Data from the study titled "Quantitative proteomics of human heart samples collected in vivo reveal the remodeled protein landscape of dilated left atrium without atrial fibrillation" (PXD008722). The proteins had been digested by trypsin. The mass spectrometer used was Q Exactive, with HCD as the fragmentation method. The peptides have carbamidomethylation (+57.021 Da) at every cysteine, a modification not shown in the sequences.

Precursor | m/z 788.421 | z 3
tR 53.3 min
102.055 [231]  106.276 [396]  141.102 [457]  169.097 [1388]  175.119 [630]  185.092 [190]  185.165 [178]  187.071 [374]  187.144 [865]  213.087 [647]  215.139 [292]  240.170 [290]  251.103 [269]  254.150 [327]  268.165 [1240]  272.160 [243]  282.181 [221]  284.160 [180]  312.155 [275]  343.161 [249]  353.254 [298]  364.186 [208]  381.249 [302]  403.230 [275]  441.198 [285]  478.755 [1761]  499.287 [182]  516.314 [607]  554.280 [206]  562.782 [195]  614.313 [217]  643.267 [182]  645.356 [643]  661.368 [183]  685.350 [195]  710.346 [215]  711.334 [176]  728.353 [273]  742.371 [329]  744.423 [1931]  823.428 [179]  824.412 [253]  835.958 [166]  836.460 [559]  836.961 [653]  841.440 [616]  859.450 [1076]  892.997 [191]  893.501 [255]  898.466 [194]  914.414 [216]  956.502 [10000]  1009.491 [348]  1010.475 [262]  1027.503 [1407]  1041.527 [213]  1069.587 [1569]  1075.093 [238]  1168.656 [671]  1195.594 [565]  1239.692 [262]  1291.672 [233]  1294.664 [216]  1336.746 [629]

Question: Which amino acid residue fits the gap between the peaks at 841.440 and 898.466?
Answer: The peaks are 57.026 apart, matching glycine (G) with residue mass 57.021.

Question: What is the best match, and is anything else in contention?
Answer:
- ISAINDAGVGEPAVIPDVEIVER - 0.99

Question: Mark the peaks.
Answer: immonium E (102.055) | PA-CO internal (141.102) | PA internal (169.097) | y1 (175.119) | PD-CO internal (185.092) | DA internal (187.071) | PD internal (213.087) | b3-H2O (254.150) | PAV internal (268.165) | b3 (272.160) | PDV internal (312.155) | IND internal (343.161) | PAVI internal (381.249) | y3 (403.230) | PDVE internal (441.198) | y8²⁺ (478.755) | b5 (499.287) | y4 (516.314) | PDVEI internal (554.280) | b6 (614.313) | y5 (645.356) | b7 (685.350) | b8 (742.371) | y6 (744.423) | b9-H2O (823.428) | b9-NH3 (824.412) | b9 (841.440) | y7 (859.450) | b10 (898.466) | y8 (956.502) | b11-H2O (1009.491) | b11-NH3 (1010.475) | b11 (1027.503) | y9 (1069.587) | y10 (1168.656) | b13 (1195.594) | y11 (1239.692) | b14 (1294.664) | y12 (1336.746)

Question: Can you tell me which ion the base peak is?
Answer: m/z 956.502 represents y8, namely the last 8 residues (PDVEIVER), charge 1+.

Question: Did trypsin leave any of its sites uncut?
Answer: No site was missed.

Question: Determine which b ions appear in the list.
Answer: b3, b5, b6, b7, b8, b9, b10, b11, b13 and b14.

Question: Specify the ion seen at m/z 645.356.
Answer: m/z 645.356 is assigned as y5, that is, the last 5 residues (EIVER), charge 1+.